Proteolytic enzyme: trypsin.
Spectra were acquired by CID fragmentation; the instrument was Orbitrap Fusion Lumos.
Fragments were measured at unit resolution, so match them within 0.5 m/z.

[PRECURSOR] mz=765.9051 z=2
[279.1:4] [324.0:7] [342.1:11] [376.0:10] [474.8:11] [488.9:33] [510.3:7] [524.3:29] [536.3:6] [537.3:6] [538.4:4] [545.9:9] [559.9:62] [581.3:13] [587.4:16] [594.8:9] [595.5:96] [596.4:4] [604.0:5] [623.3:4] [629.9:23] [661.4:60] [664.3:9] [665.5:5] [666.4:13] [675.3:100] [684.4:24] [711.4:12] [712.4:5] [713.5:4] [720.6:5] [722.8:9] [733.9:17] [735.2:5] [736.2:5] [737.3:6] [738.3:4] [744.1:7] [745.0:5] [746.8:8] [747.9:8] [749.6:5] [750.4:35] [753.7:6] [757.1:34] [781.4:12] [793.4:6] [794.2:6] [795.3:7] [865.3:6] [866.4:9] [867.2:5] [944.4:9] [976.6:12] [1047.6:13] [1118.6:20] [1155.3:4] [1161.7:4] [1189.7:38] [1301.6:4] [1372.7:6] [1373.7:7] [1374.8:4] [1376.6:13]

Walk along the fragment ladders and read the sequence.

The precursor m/z of 765.9051 at charge 2+ translates to a neutral mass of 1529.796 Da.

The y series goes from the C-terminus, and its starting value is water plus a proton (19.018):
y2 342.1: +323.1 = a mass that would fit C(+57.02) + Y, or H + W
y ion 684.4: +342.3 = a mass that would fit R + W
y ion 781.4: +97.0 = P
y ion 944.4: +163.0 = Y
Beyond the last y ion, up to the whole peptide (MH+): 586.4 = K(+229.16) with the terminal +229.16

Start at 1.007 (a proton) and follow the b series from the N-terminus:
b1 587.4: +586.4 = K(+229.16) with the terminal +229.16
b2 750.4: +163.0 = Y
b4 976.6: +226.2 = a mass that would fit E + P, or L/I + L/I
b5 1047.6: +71.0 = A
b6 1118.6: +71.0 = A
b7 1189.7: +71.1 = A
How far from the last b ion to MH+ minus water? 323.1 = a mass that would fit C(+57.02) + Y, or H + W

b 976.6 plus y 684.4 differs from the neutral mass plus two protons by 129.2 = E

That gives (tmt)-K(tmt)YPEAAA<gap 323.1>; these steps do not settle the rest.

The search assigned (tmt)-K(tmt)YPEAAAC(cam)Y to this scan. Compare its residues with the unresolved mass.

- C(cam)Y: calculated 323.094, observed 323.1
The peptide's calculated mass is 1529.795 Da.

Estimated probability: 0.99
Annotated peaks: 324.0: y2-H2O+; 342.1: y2+; 488.9: b4++; 524.3: b5++; 559.9: b6++; 587.4: b1+; 595.5: b7++; 675.3: b8++; 684.4: y6+; 750.4: b2+; 757.1: precursor-H2O++; 781.4: y7+; 944.4: y8+; 976.6: b4+; 1047.6: b5+; 1118.6: b6+; 1161.7: a7+; 1189.7: b7+